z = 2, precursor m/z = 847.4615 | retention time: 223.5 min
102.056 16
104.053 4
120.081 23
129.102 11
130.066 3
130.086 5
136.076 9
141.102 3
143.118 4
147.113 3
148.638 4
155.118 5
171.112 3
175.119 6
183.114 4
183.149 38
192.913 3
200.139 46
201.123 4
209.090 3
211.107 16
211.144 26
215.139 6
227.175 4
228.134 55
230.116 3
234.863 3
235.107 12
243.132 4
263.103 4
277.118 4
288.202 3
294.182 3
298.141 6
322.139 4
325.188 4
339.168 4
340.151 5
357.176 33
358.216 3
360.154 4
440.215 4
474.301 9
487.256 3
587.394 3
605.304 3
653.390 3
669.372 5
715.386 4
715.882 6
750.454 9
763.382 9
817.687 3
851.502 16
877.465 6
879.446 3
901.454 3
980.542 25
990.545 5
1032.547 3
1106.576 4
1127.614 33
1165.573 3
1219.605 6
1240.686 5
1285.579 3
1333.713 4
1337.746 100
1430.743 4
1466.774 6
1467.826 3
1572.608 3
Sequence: NLEPLFETYLSVLR
Certainty: near certain, 99%
Chemical formula: C79H124N18O23 | Explained intensity: 74% | Species: Homo sapiens | Residues the ladder does not order: N1-L2, S11-V12
Fragment assignments: {"immonium E": 102.056, "immonium F": 120.081, "immonium Y": 136.076, "y1": 175.119, "internal-LS-H2O": 183.114, "internal-PL-CO": 183.149, "a2": 200.139, "internal-LS": 201.123, "b2-NH3": 211.107, "internal-PL": 211.144, "internal-LE-CO": 215.139, "b2": 228.134, "internal-LE": 243.132, "internal-FE": 277.118, "y2": 288.202, "b3-H2O": 339.168, "b3-NH3": 340.151, "b3": 357.176, "y4": 474.301, "internal-EPLF": 487.256, "y5": 587.394, "y11²⁺": 669.372, "y6": 750.454, "y7": 851.502, "y8": 980.542, "y9": 1127.614, "y10": 1240.686, "y11": 1337.746, "y12": 1466.774}

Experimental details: Origin (species): Homo sapiens. Experimental condition: material: tumor tissue; clinical group: adamantinomatous craniopharyngioma. The proteins had been digested by trypsin. Instrument: Q Exactive Plus (fragmentation by HCD).